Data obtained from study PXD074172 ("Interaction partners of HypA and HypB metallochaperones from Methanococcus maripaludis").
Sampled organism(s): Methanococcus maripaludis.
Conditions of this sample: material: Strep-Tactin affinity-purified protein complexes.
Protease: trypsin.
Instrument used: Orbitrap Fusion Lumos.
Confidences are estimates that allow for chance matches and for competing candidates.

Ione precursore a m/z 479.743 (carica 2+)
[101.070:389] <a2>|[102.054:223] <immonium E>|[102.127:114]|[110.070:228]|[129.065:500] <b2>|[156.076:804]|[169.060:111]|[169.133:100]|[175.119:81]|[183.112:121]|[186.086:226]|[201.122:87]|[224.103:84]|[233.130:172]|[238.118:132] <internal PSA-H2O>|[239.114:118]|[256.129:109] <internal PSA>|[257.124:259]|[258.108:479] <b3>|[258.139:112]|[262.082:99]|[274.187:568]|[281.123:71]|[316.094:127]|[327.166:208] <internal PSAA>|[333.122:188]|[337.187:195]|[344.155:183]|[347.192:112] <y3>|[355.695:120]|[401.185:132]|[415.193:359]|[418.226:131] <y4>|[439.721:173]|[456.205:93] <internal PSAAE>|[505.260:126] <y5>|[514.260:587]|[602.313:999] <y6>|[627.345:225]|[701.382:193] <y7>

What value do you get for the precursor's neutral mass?
(m/z − 1.00728) × 2 = 957.471 Da.

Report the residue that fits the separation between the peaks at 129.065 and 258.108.
For a gap of 129.043, the match is glutamate (E), with residue mass 129.043.

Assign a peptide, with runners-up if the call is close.
GAEVPSAAEK
Probability correct: 99%

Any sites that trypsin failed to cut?
Count: 0.